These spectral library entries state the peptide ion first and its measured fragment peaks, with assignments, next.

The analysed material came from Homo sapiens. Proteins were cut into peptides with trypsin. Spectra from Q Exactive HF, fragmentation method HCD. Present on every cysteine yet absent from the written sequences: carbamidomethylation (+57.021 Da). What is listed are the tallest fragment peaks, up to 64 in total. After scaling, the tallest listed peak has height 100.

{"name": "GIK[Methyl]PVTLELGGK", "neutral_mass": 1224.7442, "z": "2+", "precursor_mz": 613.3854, "mzs": [143.12, 86.10, 129.10, 730.39, 913.54, 136.08, 147.11, 631.32, 120.08, 110.07, 175.12, 997.55, 261.16, 228.14, 516.29, 499.28, 528.33, 374.24, 101.07, 155.08, 900.49, 185.17, 130.09, 1054.57, 268.17, 702.34, 102.06, 852.52, 200.14, 204.14, 144.08, 199.18, 98.10, 604.35, 134.08, 843.47, 127.09, 201.13, 173.13, 272.18, 186.13, 199.11, 901.51, 337.19, 197.13, 445.25, 382.21, 171.12, 503.29, 540.31, 215.14, 634.84, 212.11, 129.07, 297.20, 717.41, 605.32, 635.35, 367.24, 616.36, 183.12, 244.10, 866.44, 157.14], "intensities": [100, 77, 32, 20, 20, 18, 17, 16, 16, 16, 15, 15, 15, 13, 13, 12, 11, 10, 10, 9, 8, 8, 8, 8, 8, 8, 7, 7, 7, 7, 7, 6, 6, 5, 5, 5, 5, 5, 4, 4, 4, 4, 4, 4, 4, 4, 4, 4, 4, 4, 4, 4, 3, 3, 3, 3, 3, 3, 3, 3, 3, 3, 3, 3], "ion": ["a2", "Imm-L/I", "y1-H2O", "", "y9", "", "y1", "", "", "", "", "", "y3", "LGG internal", "", "", "y10^2+", "y4", "", "", "", "", "y1-NH3", "", "", "", "Imm-E", "b8", "", "y2", "", "", "", "", "", "", "", "", "", "", "y2-H2O", "", "", "", "PV internal", "", "", "b2", "y5", "PVTLE internal", "TL internal", "", "", "", "", "y7", "", "", "", "y6", "", "", "", ""]}
Match confidence: fairly high